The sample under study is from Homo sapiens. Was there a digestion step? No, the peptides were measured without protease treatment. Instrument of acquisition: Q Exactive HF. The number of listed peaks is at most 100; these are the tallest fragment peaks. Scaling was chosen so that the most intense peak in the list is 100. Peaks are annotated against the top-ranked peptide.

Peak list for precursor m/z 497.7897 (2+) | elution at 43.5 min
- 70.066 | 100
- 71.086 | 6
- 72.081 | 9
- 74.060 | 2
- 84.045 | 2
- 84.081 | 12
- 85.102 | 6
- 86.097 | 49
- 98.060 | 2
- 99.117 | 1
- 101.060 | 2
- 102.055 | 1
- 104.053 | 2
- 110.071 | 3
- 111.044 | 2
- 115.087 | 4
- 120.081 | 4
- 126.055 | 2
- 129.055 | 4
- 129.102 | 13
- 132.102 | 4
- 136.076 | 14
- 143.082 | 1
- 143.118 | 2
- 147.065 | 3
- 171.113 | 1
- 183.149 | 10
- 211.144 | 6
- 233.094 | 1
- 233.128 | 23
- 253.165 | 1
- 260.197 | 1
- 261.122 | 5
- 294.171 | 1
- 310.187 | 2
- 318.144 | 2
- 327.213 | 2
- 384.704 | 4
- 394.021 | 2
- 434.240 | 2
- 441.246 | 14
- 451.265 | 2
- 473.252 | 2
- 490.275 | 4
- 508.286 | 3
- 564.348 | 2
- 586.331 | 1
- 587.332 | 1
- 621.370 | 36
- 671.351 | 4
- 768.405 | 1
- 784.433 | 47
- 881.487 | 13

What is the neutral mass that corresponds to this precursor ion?
From (m/z − 1.00728) × 2 we get 993.565 Da.

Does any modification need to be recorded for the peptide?
Modifications to report: none.

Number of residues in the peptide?
8 residues in total.

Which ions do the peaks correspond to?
{"132.102": "y1 +I", "451.265": "y3 +RY", "564.348": "y4 +L", "621.370": "y5 +G", "784.433": "y6 +Y", "881.487": "y7 +P", "441.246": "y7²⁺", "211.144": "b2 +LP", "434.240": "y3-NH3", "183.149": "a2", "143.118": "internal GL-CO", "171.113": "internal GL", "233.128": "internal PY-CO", "261.122": "internal PY", "318.144": "internal PYG", "327.213": "internal GLR", "490.275": "internal YGLR", "587.332": "internal PYGLR", "70.066": "immonium P", "86.097": "immonium L/I", "136.076": "immonium Y"}

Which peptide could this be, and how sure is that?
LPYGLRYI
How sure: 0.99

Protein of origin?
Ras GTPase-activating-like protein IQGAP2 (IQGAP2, Q13576), residues 1069 to 1076.